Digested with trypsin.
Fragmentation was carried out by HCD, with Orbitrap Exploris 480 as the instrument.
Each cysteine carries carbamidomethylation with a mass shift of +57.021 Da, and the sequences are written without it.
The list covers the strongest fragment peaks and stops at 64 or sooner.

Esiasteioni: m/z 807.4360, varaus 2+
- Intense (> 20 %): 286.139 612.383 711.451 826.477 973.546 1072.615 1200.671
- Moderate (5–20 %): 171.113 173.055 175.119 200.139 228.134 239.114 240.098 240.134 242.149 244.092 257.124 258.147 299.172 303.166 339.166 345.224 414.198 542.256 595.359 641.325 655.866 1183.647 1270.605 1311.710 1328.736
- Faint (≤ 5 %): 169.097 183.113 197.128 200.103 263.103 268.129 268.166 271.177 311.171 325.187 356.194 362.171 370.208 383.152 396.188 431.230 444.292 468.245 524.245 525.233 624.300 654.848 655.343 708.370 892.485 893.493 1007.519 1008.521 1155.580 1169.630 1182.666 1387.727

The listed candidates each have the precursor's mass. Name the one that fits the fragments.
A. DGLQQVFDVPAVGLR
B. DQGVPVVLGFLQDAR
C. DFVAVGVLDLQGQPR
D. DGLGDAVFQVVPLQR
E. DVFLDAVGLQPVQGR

Option A: DGLQQVFDVPAVGLR. b and y ions with a match: 15 for A, 2 for B, 3 for C, 7 for D and 2 for E.

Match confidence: very high
What each peak is:
y1 +R: 175.119
y3 +GL: 345.224
y4 +V: 444.292
y6 +PA: 612.383
y7 +V: 711.451
y8 +D: 826.477
y9 +F: 973.546
y10 +V: 1072.615
y11 +Q: 1200.671
y12 +Q: 1328.736
b2 +DG: 173.055
b3 +L: 286.139
b4 +Q: 414.198
b5 +Q: 542.256
b6 +V: 641.325
y2-NH3: 271.177
y6-NH3: 595.359
y11-H2O: 1182.666
y11-NH3: 1183.647
y12-NH3: 1311.710
y12-H2O(2+): 655.866
b3-H2O: 268.129
b4-H2O: 396.188
b5-H2O: 524.245
b5-NH3: 525.233
b6-NH3: 624.300
a3: 258.147
internal PA: 169.097
internal GL: 171.113
internal VP: 197.128
internal QV-CO: 200.139
internal QV: 228.134
internal LQ: 242.149
internal QQ: 257.124
internal FD: 263.103
internal VPA: 268.166
internal GLQ: 299.172
internal PAVG: 325.187
internal QQV: 356.194
internal VFD: 362.171
internal LQQ: 370.208